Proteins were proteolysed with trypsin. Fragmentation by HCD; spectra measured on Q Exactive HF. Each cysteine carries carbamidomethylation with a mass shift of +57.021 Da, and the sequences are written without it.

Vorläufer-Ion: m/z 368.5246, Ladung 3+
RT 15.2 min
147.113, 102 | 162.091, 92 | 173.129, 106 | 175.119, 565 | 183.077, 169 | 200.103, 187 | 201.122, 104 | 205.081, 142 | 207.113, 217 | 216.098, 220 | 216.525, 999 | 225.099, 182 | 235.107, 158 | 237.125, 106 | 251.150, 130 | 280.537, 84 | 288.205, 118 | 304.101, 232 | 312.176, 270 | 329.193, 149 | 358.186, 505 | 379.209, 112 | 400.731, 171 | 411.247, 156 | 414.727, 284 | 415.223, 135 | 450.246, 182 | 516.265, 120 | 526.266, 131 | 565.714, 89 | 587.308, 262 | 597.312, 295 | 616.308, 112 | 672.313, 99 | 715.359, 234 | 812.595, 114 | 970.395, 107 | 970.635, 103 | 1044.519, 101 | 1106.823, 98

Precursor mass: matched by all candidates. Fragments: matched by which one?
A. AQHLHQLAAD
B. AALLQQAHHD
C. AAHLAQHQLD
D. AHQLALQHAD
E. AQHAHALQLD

Answer: A

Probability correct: 99%
Labelled peaks:
  205.081 y2 +AD
  200.103 b2 +AQ
  450.246 b4 +HL
  587.308 b5 +H
  715.359 b6 +Q
  358.186 b6++
  414.727 b7++ +L
  183.077 b2-NH3
  379.209 internal-QHL
  516.265 internal-QHLH